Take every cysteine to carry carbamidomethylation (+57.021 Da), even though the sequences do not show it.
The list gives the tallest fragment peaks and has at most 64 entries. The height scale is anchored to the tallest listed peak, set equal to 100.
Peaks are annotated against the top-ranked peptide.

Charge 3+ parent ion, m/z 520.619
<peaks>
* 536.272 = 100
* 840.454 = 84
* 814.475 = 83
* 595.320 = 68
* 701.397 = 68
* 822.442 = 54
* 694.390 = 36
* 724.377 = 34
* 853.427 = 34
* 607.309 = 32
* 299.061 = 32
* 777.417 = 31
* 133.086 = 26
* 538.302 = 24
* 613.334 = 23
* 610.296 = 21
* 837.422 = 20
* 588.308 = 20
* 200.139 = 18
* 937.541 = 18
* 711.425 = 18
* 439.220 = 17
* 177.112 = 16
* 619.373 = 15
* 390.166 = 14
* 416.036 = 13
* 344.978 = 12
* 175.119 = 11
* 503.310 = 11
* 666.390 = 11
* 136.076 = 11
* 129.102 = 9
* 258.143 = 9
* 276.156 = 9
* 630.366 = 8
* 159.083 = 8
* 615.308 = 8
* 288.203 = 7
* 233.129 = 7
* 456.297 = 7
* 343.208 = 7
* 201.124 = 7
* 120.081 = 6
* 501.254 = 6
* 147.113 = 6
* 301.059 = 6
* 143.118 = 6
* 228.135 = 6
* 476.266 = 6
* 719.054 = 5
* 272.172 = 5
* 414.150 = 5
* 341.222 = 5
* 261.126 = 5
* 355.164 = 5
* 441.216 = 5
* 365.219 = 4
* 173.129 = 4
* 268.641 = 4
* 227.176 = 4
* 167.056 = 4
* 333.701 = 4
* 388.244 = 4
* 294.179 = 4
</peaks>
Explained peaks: 147.113 is y(1) | 276.156 is y(2) | 439.220 is y(3) | 536.272 is y(4) | 268.641 is y(4)++ | 607.309 is y(5) | 777.417 is y(7) | 613.334 is b(5) | 840.454 is b(8) | 129.102 is y(1)-H2O | 258.143 is y(2)-H2O | 595.320 is b(5)-H2O | 694.390 is b(6)-H2O | 822.442 is b(8)-H2O | 201.124 is a(2) | 228.135 is internal-VAG | 233.129 is internal-PY-CO | 261.126 is internal-PY | 390.166 is internal-PYE | 136.076 is Y immonium
Sequences that fit:
- EVIRDVAGLAPYEK (99%)
Modifications: none | Theoretical neutral mass: 1558.8355 Da | Matched intensity: 45% | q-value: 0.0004 | Observed mass: 1558.835 Da

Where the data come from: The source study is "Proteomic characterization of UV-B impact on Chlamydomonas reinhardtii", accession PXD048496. Sample: Chlamydomonas reinhardtii. Conditions of this sample: material: cells, membrane-enriched pellet; treatment: UV-B; time: 16 h; medium: High Salt Medium. Digestion: trypsin. Which instrument? Q Exactive HF.